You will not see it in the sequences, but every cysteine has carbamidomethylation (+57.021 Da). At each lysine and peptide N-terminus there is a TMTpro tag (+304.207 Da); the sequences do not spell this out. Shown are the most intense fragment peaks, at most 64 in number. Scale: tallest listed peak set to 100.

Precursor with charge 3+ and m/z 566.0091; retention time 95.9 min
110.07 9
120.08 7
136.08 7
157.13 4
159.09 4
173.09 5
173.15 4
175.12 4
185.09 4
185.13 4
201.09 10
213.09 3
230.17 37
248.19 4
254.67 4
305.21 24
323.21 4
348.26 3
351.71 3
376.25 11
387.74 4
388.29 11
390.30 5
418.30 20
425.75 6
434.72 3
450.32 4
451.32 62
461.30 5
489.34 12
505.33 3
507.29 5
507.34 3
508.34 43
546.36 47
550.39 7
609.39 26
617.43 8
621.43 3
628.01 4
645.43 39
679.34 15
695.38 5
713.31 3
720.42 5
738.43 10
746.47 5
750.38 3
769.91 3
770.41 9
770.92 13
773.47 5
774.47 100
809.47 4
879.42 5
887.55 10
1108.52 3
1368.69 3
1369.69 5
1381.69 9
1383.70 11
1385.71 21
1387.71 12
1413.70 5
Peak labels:
451.32,y(1)
508.34,y(2)
254.67,y(2)^2
609.39,y(3)
738.43,y(4)
809.47,y(5)
418.30,b(1)
489.34,b(2)
546.36,b(3)
645.43,b(4)
774.47,b(5)
887.55,b(6)
720.42,y(4)-H2O
390.30,a(1)
617.43,a(4)
746.47,a(5)
157.13,int. LA-CO
173.09,int. AE-CO
185.13,int. LA
201.09,int. AE
305.21,tag ion
Leading candidate: LAGVELAETGK [99%]
Modified residues: only the fixed ones | Calculated mass: 1695.0064 Da | Mass error: -0.5 ppm | Bonds covered: 10 of 10 | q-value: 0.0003 | Source protein: Protein C3orf33 (C3orf33, Q6P1S2) | Residues: 118-128 | Species: Homo sapiens | Precursor neutral mass: 1695.005 Da | Order taken from the database: none

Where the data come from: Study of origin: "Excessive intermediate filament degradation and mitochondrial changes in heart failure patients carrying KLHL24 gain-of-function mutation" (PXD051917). The sample was sourced from Homo sapiens. For digestion, trypsin was used. How were the spectra acquired? On Orbitrap Exploris 480, using HCD.